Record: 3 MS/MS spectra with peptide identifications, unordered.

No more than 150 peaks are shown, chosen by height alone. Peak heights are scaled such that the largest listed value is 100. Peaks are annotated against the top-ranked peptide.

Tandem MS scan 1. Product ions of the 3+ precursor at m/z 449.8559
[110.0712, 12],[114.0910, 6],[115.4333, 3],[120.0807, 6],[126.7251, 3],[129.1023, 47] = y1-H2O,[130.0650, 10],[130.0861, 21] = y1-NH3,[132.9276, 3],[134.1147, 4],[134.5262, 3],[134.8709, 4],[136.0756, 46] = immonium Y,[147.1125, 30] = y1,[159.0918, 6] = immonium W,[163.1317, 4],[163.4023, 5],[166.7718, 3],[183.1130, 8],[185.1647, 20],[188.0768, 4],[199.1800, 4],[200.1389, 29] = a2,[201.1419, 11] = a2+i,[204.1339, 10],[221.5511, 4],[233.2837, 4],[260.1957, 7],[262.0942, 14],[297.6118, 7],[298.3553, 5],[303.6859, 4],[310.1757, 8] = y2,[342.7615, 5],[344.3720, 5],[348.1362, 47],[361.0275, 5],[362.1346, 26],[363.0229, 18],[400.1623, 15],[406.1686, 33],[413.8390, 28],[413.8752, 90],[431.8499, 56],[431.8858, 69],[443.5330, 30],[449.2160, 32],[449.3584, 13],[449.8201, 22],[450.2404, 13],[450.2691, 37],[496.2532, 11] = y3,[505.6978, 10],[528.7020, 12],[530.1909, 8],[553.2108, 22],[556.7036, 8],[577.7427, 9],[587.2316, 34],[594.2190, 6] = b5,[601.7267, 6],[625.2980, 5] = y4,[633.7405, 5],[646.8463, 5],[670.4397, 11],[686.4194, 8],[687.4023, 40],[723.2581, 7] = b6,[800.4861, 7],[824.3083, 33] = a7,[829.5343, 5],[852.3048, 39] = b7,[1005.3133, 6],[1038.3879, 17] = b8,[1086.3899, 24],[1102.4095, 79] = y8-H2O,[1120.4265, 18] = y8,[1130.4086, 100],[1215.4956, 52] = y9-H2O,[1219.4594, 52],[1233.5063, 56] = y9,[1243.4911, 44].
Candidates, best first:
* NLQEAEEWYK + a calcium ion in place of two protons (+37.947 Da) (site open), probable

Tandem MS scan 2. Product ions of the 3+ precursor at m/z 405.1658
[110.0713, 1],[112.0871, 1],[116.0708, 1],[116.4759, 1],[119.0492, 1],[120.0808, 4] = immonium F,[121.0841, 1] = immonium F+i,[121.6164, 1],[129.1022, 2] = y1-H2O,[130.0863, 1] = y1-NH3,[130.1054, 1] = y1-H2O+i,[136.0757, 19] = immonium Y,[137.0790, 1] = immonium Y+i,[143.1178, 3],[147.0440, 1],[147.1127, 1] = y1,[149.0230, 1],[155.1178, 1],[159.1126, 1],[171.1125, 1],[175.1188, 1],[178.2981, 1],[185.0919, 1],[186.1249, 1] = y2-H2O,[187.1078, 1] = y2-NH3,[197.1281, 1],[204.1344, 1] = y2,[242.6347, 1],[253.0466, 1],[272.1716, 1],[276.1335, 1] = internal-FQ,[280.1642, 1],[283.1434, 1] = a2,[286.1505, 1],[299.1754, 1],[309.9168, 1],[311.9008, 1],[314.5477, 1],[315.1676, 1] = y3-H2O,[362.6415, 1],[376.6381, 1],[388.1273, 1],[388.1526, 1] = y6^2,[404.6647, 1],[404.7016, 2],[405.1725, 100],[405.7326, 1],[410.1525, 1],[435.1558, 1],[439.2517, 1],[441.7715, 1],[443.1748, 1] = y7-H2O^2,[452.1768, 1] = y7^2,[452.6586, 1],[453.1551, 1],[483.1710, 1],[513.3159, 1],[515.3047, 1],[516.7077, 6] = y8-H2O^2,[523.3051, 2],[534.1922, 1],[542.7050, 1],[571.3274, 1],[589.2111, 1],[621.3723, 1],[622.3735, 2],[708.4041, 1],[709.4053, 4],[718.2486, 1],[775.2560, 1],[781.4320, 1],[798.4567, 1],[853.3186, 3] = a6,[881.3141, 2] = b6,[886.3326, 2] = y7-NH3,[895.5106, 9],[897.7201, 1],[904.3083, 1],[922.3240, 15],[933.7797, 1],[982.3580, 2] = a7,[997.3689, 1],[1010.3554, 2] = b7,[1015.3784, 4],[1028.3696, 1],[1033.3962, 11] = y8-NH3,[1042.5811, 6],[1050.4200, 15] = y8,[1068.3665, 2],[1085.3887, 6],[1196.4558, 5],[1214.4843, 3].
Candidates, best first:
* YFQFQEEGK + a calcium ion in place of two protons (+37.947 Da) (site open), probable

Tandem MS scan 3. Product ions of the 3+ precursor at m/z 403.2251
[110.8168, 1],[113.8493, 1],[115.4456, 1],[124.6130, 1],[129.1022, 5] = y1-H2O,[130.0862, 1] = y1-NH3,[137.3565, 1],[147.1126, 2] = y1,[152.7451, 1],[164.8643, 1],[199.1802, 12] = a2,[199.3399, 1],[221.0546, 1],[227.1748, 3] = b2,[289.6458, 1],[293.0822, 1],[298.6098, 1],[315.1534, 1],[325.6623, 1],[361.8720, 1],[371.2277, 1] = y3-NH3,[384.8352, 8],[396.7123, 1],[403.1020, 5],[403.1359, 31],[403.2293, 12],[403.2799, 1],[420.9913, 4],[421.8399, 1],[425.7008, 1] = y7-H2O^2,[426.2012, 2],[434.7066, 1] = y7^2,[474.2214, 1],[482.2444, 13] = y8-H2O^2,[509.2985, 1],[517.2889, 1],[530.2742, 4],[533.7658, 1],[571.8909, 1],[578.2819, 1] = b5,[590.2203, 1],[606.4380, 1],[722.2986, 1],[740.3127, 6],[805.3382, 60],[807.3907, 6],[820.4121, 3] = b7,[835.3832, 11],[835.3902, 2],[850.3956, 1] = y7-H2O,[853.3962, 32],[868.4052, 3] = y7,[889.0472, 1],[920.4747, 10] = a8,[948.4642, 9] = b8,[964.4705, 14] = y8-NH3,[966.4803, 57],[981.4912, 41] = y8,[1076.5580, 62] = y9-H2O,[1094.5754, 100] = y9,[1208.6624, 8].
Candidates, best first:
* ILLAELEQLK and a calcium ion in place of two protons (+37.947 Da), position not fixed by the fragments, probable

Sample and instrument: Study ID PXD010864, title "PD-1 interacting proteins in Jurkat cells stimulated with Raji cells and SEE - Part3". Organism(s): Homo sapiens. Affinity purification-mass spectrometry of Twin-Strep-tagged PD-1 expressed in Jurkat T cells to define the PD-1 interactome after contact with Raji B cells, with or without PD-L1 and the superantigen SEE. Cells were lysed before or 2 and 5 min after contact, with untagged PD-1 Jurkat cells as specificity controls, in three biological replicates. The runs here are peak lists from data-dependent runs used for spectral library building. Peptides were generated by digestion with trypsin. Mass spectrometer used: Orbitrap Fusion Lumos. Charge deconvolution was applied to those fragments whose charge was readable.